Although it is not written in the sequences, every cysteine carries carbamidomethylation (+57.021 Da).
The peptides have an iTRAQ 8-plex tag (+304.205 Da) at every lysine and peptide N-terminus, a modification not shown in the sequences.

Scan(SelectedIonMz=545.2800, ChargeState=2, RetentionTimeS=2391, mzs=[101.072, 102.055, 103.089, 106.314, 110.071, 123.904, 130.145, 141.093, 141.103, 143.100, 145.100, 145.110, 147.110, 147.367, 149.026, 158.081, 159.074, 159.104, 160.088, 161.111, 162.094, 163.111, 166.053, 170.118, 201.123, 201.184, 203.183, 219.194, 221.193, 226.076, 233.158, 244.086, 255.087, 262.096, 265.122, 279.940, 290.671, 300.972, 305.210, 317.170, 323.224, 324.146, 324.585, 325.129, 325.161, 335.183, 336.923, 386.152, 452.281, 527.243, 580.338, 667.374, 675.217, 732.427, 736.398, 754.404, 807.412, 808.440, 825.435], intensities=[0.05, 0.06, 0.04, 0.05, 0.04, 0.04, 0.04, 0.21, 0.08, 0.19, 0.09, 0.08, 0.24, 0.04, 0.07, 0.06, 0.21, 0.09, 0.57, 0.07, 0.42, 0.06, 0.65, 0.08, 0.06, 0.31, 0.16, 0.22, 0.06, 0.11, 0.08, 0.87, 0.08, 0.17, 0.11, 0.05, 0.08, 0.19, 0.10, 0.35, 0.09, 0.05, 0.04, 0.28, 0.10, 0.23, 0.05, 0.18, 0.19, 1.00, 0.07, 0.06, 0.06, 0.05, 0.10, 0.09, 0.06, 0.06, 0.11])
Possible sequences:
1. FQSSAVM[+15.9949], 0.80
Ion assignments: immonium Q 101.072, y1-CH4SO 102.055, y1 166.053, y2-CH4SO 201.123, y2 265.122, whole tag 305.210, b1 452.281, b2 580.338, b3 667.374, b4-H2O 736.398, b4 754.404, b5 825.435

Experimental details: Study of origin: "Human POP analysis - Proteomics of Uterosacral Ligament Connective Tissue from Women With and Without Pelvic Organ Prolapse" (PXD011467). In terms of species, the sample is from Homo sapiens. Sample details: material: uterosacral ligament connective tissue. The protease used was trypsin. Run on Q Exactive.